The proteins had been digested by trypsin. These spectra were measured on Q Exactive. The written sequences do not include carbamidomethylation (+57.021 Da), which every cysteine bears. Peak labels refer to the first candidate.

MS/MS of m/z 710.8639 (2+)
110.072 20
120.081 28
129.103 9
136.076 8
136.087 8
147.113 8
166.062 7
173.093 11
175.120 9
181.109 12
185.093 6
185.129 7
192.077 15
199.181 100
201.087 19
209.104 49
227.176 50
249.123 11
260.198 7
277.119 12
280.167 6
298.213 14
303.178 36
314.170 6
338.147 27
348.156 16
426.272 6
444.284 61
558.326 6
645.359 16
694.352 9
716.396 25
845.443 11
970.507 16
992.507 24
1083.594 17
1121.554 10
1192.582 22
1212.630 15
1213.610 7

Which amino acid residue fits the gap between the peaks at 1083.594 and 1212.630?
Subtraction gives 129.036, which matches the residue mass of glutamate (E) (129.043).

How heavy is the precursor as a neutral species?
1419.713 Da, calculated as (m/z − 1.00728) × 2.

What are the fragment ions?
- y1 +R, 175.120
- y3 +GA, 303.178
- y6 +YID, 694.352
- y8 +YL, 970.507
- y9 +L, 1083.594
- y10 +E, 1212.630
- b2 +AH, 209.104
- b3 +E, 338.147
- a2, 181.109
- immonium H, 110.072
- immonium Y, 136.076

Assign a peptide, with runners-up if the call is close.
AHELYLYIDGAR 0.99
Further peaks fit a co-eluting peptide: LIAEFEASNPSIK/2 at m/z 709.88, with y1 147.113, b2 227.176, y2 260.198, b3 298.213, y4 444.284, y5 558.326, y6 645.359, y7 716.396, y8 845.443, y9 992.507, y10 1121.554, y11 1192.582